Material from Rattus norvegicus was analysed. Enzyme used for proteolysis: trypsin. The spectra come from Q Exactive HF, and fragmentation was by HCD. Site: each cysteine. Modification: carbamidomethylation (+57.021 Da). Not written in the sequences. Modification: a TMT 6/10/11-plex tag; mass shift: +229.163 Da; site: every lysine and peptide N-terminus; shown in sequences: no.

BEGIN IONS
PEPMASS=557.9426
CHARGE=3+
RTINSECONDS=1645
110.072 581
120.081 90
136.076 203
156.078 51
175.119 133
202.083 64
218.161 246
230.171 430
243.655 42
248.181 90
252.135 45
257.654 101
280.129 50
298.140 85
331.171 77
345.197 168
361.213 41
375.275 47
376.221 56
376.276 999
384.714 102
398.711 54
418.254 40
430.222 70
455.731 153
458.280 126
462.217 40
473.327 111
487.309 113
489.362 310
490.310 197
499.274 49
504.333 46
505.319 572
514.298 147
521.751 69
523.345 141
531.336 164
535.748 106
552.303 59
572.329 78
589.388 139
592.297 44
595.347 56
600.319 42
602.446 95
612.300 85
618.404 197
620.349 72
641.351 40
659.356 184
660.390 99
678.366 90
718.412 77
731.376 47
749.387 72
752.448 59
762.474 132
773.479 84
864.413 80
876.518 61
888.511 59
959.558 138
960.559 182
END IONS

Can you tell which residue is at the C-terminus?
Lysine, written K.

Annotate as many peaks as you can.
376.276 -> y1; 505.319 -> y2; 620.349 -> y3; 749.387 -> y4; 864.413 -> y5; 514.298 -> b2; 257.654 -> b2^2; 331.171 -> b3^2; 462.217 -> b5^2; 487.309 -> y2-H2O; 731.376 -> y4-H2O; 110.072 -> Imm-H; 120.081 -> Imm-F; 230.171 -> cleaved tag

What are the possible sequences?
FHM(+15.99)FDEDEK
Estimated confidence: near certain, 99%

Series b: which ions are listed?
b2, b3 and b5.

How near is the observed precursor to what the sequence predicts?
m/z (calc) = 557.9411; error = +2.6 ppm.

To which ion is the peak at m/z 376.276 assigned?
mz=376.276; ion=y1; description=the last residue (K), charge 1+

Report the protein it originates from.
Glycerol-3-phosphate dehydrogenase, mitochondrial (Gpd2, P35571), residues 632 to 640.